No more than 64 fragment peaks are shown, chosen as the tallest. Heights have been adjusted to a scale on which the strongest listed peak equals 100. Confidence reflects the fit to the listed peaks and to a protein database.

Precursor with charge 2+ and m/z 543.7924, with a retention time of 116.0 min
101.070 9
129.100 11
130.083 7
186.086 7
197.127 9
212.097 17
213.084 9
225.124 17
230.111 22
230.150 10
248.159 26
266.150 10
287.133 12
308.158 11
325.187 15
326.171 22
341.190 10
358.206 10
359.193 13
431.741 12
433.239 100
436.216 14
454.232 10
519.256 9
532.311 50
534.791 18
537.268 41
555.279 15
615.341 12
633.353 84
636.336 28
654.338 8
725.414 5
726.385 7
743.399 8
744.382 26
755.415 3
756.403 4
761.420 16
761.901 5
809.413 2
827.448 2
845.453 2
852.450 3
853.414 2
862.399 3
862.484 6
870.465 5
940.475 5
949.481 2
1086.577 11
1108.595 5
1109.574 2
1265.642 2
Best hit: (pyro)-QLTQTVGQTK
ID confidence: 0.99
Intensity explained: 78%
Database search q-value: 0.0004
Measured neutral mass: 1085.570 Da
Fragment assignments: 248.159 is y2 +TK, 433.239 is y4 +GQ, 532.311 is y5 +V, 633.353 is y6 +T, 761.420 is y7 +Q, 431.741 is y8(2+) +T, 225.124 is b2 +(pyro)-QL, 326.171 is b3 +T, 454.232 is b4 +Q, 555.279 is b5 +T, 654.338 is b6 +V, 940.475 is b9 +GQT, 230.150 is y2-H2O, 358.206 is y3-H2O, 359.193 is y3-NH3, 615.341 is y6-H2O, 743.399 is y7-H2O, 744.382 is y7-NH3, 845.453 is y8-NH3, 308.158 is b3-H2O, 436.216 is b4-H2O, 537.268 is b5-H2O, 636.336 is b6-H2O, 197.127 is a2, 534.791 is p-H2O(2+), 1086.577 is p, 186.086 is int. GQ, 287.133 is int. GQT, 101.070 is immonium Q

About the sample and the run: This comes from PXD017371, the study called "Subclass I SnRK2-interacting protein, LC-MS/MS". The sample was sourced from Arabidopsis thaliana. The sample: material: seedlings, GFP immunoprecipitate; extract: anti-GFP co-immunoprecipitation. The proteins underwent trypsin digestion. The instrument used was TripleTOF 5600.